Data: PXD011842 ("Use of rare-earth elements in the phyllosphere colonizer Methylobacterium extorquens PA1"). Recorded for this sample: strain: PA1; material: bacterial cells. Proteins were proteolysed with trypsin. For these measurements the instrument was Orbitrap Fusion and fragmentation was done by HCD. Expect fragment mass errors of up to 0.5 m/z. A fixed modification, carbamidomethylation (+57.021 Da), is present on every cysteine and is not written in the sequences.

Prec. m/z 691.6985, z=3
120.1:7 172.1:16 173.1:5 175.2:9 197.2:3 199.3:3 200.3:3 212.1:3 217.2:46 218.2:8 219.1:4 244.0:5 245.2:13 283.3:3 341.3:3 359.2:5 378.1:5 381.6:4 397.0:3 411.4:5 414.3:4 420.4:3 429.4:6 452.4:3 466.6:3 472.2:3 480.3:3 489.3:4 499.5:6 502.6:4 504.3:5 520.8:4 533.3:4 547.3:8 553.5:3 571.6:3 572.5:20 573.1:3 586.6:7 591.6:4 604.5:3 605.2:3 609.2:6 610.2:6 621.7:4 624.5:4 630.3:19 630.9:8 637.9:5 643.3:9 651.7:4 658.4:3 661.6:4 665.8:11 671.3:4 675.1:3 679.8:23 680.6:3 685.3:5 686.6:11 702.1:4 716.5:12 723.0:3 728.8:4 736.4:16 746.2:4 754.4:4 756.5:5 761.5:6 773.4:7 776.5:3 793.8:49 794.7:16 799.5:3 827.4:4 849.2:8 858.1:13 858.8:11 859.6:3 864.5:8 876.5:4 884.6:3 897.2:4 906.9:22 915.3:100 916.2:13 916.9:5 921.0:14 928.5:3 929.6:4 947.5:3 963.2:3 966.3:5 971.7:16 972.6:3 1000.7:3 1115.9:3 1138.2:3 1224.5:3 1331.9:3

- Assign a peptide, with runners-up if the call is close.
  1. MLNEDIVDLFERVPVGAR, probability 0.99

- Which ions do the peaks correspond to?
  175.2 (y1), 499.5 (y5), 754.4 (y7), 630.3 (y11 2+), 679.8 (y12 2+), 793.8 (y14 2+), 858.1 (y15 2+), 915.3 (y16 2+), 971.7 (y17 2+), 245.2 (b2), 359.2 (b3), 716.5 (b6), 849.2 (y15-H2O 2+), 341.3 (b3-H2O), 217.2 (a2), 572.5 (y10 2+ or y15 3+), 736.4 (y13 2+ or y7-H2O), 120.1 (immonium F)

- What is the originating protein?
  L,D-transpeptidase (KEC54_16160, A0AAX3WB05), residues 197 to 214; it is shared, with other genes numbering 2.